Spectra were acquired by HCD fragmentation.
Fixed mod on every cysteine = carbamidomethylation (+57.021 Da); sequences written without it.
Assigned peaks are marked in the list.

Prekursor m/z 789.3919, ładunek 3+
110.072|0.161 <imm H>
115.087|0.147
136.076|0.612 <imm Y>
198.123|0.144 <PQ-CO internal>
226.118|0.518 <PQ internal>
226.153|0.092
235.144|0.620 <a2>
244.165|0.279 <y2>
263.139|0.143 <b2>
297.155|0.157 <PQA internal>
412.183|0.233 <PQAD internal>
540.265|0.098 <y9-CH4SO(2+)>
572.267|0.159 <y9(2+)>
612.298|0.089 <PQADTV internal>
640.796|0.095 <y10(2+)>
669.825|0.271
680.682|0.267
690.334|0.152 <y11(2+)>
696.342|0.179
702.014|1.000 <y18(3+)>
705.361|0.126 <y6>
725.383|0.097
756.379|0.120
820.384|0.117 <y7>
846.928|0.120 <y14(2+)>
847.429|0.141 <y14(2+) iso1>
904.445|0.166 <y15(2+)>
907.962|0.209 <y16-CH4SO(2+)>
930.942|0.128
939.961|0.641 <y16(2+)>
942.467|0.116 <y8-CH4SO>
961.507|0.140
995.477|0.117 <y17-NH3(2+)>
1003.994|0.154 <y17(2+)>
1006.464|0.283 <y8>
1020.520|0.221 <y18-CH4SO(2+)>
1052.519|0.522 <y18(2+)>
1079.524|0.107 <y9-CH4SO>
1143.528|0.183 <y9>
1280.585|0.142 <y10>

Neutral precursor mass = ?
2365.154 Da, calculated as (m/z − 1.00728) × 3.

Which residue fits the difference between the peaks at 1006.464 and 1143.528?
Peak-to-peak difference 137.064; matches histidine (H), residue mass 137.059.

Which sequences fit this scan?
  VYPQADTVIVHHWDIM[+15.9949]SNPK (0.99)